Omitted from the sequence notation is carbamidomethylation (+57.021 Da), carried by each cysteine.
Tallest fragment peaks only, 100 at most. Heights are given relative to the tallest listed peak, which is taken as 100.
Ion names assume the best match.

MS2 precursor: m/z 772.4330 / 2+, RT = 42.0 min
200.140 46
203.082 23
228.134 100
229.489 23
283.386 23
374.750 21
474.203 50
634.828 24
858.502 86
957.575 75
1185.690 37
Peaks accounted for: [(858.502, "y8+"), (957.575, "y9+ +V"), (1185.690, "y11+ +DI"), (228.134, "b2+ +LN"), (474.203, "b4+ +MD"), (200.140, "a2+")]
ID: LNMDIVSGLNNLIK
Reliability: 0.90
Alternative assignments: none found
Molecular formula: C67H118N18O21S
Calculated monoisotopic mass: 1542.8440 Da
Matched intensity: 78%
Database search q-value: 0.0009
Measured neutral mass: 1542.851 Da
Order taken from the database: L1-N2, S7-K14

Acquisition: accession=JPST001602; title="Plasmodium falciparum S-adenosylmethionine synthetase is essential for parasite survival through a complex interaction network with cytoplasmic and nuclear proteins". Experimental condition: organism: Plasmodium falciparum; strain: NF54; extract: streptavidin pull-down of biotinylated proteins; method: nanoLC-MS/MS Orbitrap Exploris 480 DDA positive mode. Protease: trypsin. Fragment ions were generated by HCD.